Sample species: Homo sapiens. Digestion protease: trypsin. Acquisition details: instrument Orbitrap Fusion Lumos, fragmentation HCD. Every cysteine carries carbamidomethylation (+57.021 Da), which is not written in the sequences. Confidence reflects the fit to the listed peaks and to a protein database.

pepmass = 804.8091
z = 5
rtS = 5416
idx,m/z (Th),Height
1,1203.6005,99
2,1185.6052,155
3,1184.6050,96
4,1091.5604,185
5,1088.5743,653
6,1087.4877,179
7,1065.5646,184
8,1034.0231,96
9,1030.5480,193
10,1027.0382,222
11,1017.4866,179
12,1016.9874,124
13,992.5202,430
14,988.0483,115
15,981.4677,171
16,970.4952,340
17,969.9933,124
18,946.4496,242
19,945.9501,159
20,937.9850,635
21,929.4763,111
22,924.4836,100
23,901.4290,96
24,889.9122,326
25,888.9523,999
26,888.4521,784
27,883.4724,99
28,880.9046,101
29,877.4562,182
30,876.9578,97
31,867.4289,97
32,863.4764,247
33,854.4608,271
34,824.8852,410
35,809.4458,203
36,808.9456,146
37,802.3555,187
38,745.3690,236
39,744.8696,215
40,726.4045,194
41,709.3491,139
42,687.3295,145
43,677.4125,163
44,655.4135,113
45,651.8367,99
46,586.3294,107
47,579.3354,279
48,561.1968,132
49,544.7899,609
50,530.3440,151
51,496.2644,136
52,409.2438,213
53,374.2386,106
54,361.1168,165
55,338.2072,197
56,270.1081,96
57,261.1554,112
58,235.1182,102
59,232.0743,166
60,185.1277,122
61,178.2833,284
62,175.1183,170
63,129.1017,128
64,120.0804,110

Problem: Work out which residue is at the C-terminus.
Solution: Arginine (R)

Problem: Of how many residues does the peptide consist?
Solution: Number of residues: 35.

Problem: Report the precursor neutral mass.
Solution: 4019.009 Da, found by subtracting 1.00728 from the m/z and multiplying the difference by 5.

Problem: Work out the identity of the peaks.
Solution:
175.1183 y1+
579.3354 y5+
726.4045 y6+
854.4608 y7+
496.2644 y8++
1088.5743 y9+
544.7899 y9++
1203.6005 y10+
651.8367 y11++
709.3491 y12++
744.8696 y13++
824.8852 y14++
945.9501 y16++
981.4677 y17++
1016.9874 y18++
530.3440 b4+
677.4125 b5+
863.4764 b7+
992.5202 b8+
888.4521 b15++
937.9850 b16++
1065.5646 b19++
929.4763 b16-NH3++
185.1277 int(LA)
232.0743 int(CA)
235.1182 int(PH)
361.1168 int(ECA)
120.0804 Imm-F
745.3690 y13++ 13C
888.9523 b15++ 13C
946.4496 y16++ 13C
1017.4866 y18++ 13C

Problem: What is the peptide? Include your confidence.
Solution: RLFLFGEEPSKLDQDVLAALECADVDPHQFPAVHR
Chance of being right: 99%

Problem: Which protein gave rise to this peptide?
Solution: Ankyrin repeat and LEM domain-containing protein 2 (ANKLE2, Q86XL3), residues 823 to 857.

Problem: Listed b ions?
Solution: b4, b5, b7, b8, b15, b16 and b19.

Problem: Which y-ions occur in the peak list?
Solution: y1, y5, y6, y7, y8, y9, y10, y11, y12, y13, y14, y16, y17 and y18.

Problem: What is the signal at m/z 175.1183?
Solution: For m/z 175.1183, the assignment is y1+: the last residue (R), charge 1+.